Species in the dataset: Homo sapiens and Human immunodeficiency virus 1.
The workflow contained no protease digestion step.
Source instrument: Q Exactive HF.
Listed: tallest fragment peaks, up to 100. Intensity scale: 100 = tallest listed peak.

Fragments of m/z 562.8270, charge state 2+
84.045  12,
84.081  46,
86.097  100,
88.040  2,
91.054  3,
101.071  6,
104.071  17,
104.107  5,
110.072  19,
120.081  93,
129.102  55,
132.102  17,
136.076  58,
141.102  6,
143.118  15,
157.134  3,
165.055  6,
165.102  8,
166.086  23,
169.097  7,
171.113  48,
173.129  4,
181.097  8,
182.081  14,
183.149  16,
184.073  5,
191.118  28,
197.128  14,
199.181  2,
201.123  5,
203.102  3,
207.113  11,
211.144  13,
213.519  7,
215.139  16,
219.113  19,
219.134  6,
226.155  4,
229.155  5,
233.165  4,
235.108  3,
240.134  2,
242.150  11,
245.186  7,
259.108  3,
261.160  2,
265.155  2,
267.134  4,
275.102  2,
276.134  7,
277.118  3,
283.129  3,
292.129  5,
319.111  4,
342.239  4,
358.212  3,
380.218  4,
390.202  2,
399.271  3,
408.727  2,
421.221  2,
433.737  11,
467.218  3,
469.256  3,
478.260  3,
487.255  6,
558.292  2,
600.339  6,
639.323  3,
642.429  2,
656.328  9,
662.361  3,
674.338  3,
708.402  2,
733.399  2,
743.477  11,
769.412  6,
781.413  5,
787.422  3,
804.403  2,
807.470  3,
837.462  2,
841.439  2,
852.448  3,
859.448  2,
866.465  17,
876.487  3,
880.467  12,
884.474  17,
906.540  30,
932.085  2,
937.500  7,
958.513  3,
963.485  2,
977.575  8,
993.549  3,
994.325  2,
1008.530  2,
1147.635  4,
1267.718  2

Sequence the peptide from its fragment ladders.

Precursor (2+) at m/z 562.8270: neutral mass 1123.639 Da.

Here is the y series, read from the C-terminus and starting from water plus a proton (19.018):
y1 132.102: +113.084 = L/I
y2 245.186: +113.084 = L/I
y(n) 642.429: +397.243 = unidentified residues
y(n) 743.477: +101.048 = T
y(n) 906.540: +163.063 = Y
y(n) 977.575: +71.035 = A
Subtract the last y ion from the whole peptide (MH+): 147.07 = F

Reading from the N-terminal end, the b series starts at a proton (1.007):
b2 219.113: +218.106 = possibly A + F
b(n) 639.323: +420.210 = unidentified residues
b(n) 880.467: +241.144 = possibly L/I + Q
b(n) 993.549: +113.082 = L/I
(MH+ - H2O) less the final b ion: 113.09 = L/I

Between the cleavages of b 639.323 and y 642.429, by the precursor mass: 156.10 = R

These steps get as far as FAYTR{241.144}LL, leaving the gaps open. Each L may be isoleucine.

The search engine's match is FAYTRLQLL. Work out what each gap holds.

Gap 241.144 -> LQ (241.143)
Its calculated mass is 1123.639 Da, and the precursor gives 1123.639.

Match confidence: 0.99
Assigned peaks: {"Q-NH3 immonium": 84.05, "L/I immonium": 86.10, "Q immonium": 101.07, "F immonium": 120.08, "y1": 132.10, "Y immonium": 136.08, "a2": 191.12, "b2": 219.11, "y2": 245.19, "int. YTR": 421.22, "b5": 639.32, "y5": 642.43, "y6": 743.48, "b7": 880.47, "y7": 906.54, "y8": 977.58, "b8": 993.55}